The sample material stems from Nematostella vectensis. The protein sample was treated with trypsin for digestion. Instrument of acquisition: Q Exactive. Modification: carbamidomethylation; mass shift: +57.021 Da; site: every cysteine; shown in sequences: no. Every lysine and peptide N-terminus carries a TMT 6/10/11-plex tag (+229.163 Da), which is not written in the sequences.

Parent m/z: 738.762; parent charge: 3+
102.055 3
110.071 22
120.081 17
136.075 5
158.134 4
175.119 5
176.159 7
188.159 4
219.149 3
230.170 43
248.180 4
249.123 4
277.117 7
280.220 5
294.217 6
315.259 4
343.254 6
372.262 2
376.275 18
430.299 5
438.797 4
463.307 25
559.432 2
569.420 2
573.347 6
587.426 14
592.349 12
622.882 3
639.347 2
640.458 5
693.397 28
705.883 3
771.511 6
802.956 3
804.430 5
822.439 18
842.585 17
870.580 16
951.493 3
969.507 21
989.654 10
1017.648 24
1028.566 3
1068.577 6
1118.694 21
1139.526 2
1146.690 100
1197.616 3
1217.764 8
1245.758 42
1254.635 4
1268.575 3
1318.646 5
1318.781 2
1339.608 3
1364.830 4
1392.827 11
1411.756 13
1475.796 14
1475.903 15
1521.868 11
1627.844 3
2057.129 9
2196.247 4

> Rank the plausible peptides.
KPSVFEVFETESK
Match probability: 0.99

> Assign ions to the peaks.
[(102.055, "E immonium"), (120.081, "F immonium"), (230.170, "cleaved tag"), (249.123, "int. FE-CO"), (277.117, "int. FE"), (294.217, "b1^2+"), (376.275, "y1"), (463.307, "y2"), (559.432, "a1"), (587.426, "b1"), (592.349, "y3"), (693.397, "y4"), (771.511, "b3"), (802.956, "b10-H2O^2+"), (804.430, "y5-H2O"), (822.439, "y5"), (842.585, "a4"), (870.580, "b4"), (951.493, "y6-H2O"), (969.507, "y6"), (989.654, "a5"), (1017.648, "b5"), (1068.577, "y7"), (1118.694, "a6"), (1146.690, "b6"), (1197.616, "y8"), (1217.764, "a7"), (1245.758, "b7"), (1364.830, "a8"), (1392.827, "b8"), (1521.868, "b9"), (1627.844, "y12")]